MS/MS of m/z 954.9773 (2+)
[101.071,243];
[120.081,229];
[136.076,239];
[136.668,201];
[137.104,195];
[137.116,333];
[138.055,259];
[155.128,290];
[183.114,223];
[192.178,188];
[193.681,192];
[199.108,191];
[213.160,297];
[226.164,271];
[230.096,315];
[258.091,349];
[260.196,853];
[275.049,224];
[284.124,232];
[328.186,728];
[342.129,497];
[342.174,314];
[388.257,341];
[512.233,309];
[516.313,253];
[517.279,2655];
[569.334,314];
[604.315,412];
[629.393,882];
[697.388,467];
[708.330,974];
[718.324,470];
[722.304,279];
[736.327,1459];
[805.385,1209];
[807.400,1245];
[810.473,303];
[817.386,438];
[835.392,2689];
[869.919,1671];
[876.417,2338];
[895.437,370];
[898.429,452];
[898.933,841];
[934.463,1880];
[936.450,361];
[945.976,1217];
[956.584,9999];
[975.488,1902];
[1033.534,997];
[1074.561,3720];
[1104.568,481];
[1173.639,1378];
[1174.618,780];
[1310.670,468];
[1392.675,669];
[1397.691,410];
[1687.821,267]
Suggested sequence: LGPEDSHVVVASNSPC(cam)LK
Assignment confidence: 0.99
Competing matches: none in contention
Chemical formula: C81H133N23O28S
Mass error: -0.6 ppm
Bonds covered: 12 of 17
Neutral mass: 1907.940 Da
Marked peaks: internal-PC(cam)-CO at 230.096; internal-PC(cam) at 258.091; y2 at 260.196; internal-GPE at 284.124; internal-PED at 342.129; b5 at 512.233; y4 at 517.279; y5 at 604.315; a7 at 708.330; b7-H2O at 718.324; b7 at 736.327; y7 at 805.385; a8 at 807.400; b8-H2O at 817.386; b8 at 835.392; y16 2+ at 869.919; y8 at 876.417; y17 2+ at 898.429; y17 2+ isotope at 898.933; b9 at 934.463; prec-H2O 2+ at 945.976; y9 at 975.488; b10 at 1033.534; y10 at 1074.561; b11 at 1104.568; y11 at 1173.639; y12 at 1310.670; b14 at 1392.675

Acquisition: Origin (species): Homo sapiens. Experimental condition: material: cultured cells; method: SILAC triplex (light, medium, heavy), Q Exactive HCD DDA; mixed cell types: embryonic stem cells, embryonic stem cell-derived MSC, bone marrow-derived MSC; extract: chromatin-bound protein fraction; fraction: 5. The data were collected using HCD fragmentation.